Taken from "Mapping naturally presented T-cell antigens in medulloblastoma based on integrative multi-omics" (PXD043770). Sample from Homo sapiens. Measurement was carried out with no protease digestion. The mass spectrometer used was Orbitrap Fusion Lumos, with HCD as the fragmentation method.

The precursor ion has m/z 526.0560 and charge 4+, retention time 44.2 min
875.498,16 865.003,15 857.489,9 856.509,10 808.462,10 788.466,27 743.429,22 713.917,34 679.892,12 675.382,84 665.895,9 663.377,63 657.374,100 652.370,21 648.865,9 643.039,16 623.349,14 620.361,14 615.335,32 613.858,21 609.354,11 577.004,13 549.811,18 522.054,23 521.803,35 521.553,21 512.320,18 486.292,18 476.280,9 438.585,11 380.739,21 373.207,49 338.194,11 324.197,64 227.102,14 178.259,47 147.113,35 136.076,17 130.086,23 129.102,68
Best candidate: LERLYLSKNQLKELPEK (confidence 0.99)
Intensity explained: 85%
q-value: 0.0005
Protein: Decorin (DCN, P07585)
Protein's organism: Homo sapiens
Measured neutral mass: 2100.195 Da
Annotation:
875.498,16(b7+) 865.003,15(b14++) 857.489,9(b7-H2O+) 856.509,10(y7+) 808.462,10(b13++) 788.466,27(b6+) 743.429,22(y6+) 713.917,34(y12++) 679.892,12(b11++) 675.382,84(b5+) 665.895,9(?) 663.377,63(y16+++) 657.374,100(y11++) 652.370,21(b16+++) 648.865,9(y11-NH3++) 643.039,16(?) 623.349,14(b10++) 620.361,14(y15+++) 615.335,32(y5+) 613.858,21(y10++) 609.354,11(b15+++) 577.004,13(b14+++) 549.811,18(y9++) 522.054,23(prec-NH3++++ isotope) 521.803,35(prec-NH3++++) 521.553,21(prec-H2O++++) 512.320,18(b4+) 486.292,18(y4+) 476.280,9(y12+++) 438.585,11(y11+++) 380.739,21(?) 373.207,49(y3+) 338.194,11(b5++) 324.197,64(?) 227.102,14(int PE) 178.259,47(?) 147.113,35(y1+) 136.076,17(imm. Y) 130.086,23(y1-NH3+) 129.102,68(y1-H2O+)